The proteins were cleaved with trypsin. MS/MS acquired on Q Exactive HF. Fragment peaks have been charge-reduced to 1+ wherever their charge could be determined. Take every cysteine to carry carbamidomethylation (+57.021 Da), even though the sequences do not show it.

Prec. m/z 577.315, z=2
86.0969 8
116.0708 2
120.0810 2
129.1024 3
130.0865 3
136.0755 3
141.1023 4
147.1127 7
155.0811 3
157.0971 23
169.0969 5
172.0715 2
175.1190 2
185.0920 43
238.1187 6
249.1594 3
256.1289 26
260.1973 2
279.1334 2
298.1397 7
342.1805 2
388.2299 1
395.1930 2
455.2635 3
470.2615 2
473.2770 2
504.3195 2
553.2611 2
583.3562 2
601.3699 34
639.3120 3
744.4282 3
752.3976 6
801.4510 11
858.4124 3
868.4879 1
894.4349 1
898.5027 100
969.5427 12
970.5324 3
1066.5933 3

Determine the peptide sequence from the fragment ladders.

The neutral mass of the precursor (m/z 577.315, 2+) is 1152.615 Da.

Beginning at water plus a proton (19.018), read the y ions from the C-terminus:
y1 147.1127: +128.0949 = K
y2 260.1973: +113.0846 = L/I
y4 504.3195: +244.1222 = perhaps F + P, or L/I + M (order unknown)
y5 601.3699: +97.0504 = P
y6 744.4282: +143.0583 = E(+14.02)
y7 801.4510: +57.0228 = G
y8 898.5027: +97.0517 = P
y9 969.5427: +71.0400 = A
y10 1066.5933: +97.0506 = P
From the last y ion to the intact peptide (MH+): 87.03 = S

b ions: N-terminus first, starting mass one proton (1.007):
b2 185.0920: +184.0847 = perhaps P + S (order unknown)
b3 256.1289: +71.0369 = A
b? 553.2611: +297.1322 = an unread stretch
b? 894.4349: +341.1738 = an unread stretch
Mass difference, last b ion to MH+ minus H2O: 241.18 = perhaps K + L/I (order unknown)

Reading, N- to C-terminus: SPAPGE[+14.0157]P{244.1222}LK (unresolved stretches are given as masses). Mass does not tell L from I, so L stands for either.

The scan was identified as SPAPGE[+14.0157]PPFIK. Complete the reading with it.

The gap of 244.1222 is PF, calculated 244.121.
Calculated mass 1152.618 Da; observed 1152.615 Da.

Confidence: good, 90%
Fragment ions:
  147.1127 y1
  260.1973 y2
  504.3195 y4
  601.3699 y5
  744.4282 y6
  801.4510 y7
  898.5027 y8
  969.5427 y9
  1066.5933 y10
  185.0920 b2
  256.1289 b3
  553.2611 b6
  894.4349 b9
  129.1024 y1-H2O
  130.0865 y1-NH3
  238.1187 b3-H2O
  157.0971 a2
  141.1023 internal PA-CO
  155.0811 internal PG
  169.0969 internal PA
  298.1397 internal PGE[+14.0157]
  342.1805 internal PPF
  395.1930 internal PGE[+14.0157]P
  455.2635 internal PPFI
  639.3120 internal PGE[+14.0157]PPF
  86.0969 imm(L/I)
  120.0810 imm(F)